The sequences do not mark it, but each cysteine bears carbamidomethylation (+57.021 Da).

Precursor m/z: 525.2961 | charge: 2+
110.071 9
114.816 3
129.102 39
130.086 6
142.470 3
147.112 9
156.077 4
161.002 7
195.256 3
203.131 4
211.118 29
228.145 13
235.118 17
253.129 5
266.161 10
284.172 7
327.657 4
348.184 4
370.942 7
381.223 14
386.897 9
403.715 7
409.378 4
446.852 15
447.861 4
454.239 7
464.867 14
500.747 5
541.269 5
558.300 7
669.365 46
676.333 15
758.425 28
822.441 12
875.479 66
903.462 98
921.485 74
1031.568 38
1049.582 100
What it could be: {"ARPESKPHK": 0.99}
Modified residues: none
Share of listed intensity explained: 63%
Bonds covered: 6 of 8
From protein: Atypical kinase COQ8A, mitochondrial (Coq8a, Q60936)
Observed mass: 1048.578 Da
What each peak is:
110.071  imm(H)
129.102  y1-H2O
130.086  y1-NH3
147.112  y1
211.118  b2-NH3
228.145  b2
266.161  y2-H2O
284.172  y2
381.223  y3
454.239  b4
541.269  b5
669.365  b6
822.441  y7
875.479  a8
903.462  b8
1049.582  precursor

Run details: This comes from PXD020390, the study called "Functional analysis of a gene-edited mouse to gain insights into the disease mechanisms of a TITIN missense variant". Material from Mus musculus was analysed. Experimental condition: material: heart. Proteins were digested with trypsin. Data were collected on Q Exactive.